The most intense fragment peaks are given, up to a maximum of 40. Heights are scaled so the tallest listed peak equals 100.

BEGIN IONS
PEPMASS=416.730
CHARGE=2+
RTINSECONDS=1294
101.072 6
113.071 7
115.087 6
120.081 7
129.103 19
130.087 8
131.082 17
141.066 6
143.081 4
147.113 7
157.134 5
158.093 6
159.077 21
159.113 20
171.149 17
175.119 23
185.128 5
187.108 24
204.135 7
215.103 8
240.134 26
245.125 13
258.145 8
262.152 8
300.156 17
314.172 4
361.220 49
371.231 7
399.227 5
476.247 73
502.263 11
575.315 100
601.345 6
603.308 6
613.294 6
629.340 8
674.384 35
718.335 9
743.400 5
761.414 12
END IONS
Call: ASVVDVSR (confidence 0.99)
Mods: none | Chemical formula: C34H61N11O13 | Calculated mass: 831.4450 Da | Share of listed intensity explained: 73% | Neutral mass: 831.445 Da | Stretches of unproven order: none
Fragment matches: {"a2": 131.082, "b2-H2O": 141.066, "y1-NH3": 158.093, "b2": 159.077, "int SV-CO": 159.113, "y1": 175.119, "int SV": 187.108, "int VD": 215.103, "b3-H2O": 240.134, "y2-NH3": 245.125, "b3": 258.145, "y2": 262.152, "int VVD": 314.172, "y3": 361.220, "y4": 476.247, "y5": 575.315, "y6": 674.384, "y7-H2O": 743.400, "y7": 761.414}

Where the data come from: The analysed material came from Bacillus amyloliquefaciens. Culture supernatant proteins precipitated with ammonium sulfate, FASP digestion with trypsin, C18 desalting; nanoLC-MS/MS on C18 (60 min gradient) with Q Exactive, positive mode, data-dependent top10 HCD. Conditions of this sample: strain: Ba168 (CGMCC 6462); material: culture supernatant proteins; medium: inorganic nitrogen medium (glucose, ammonium sulfate); time: 72 h; extract: ammonium sulfate precipitate, tryptic digest. Protein digestion was performed with trypsin. MS instrument: Q Exactive.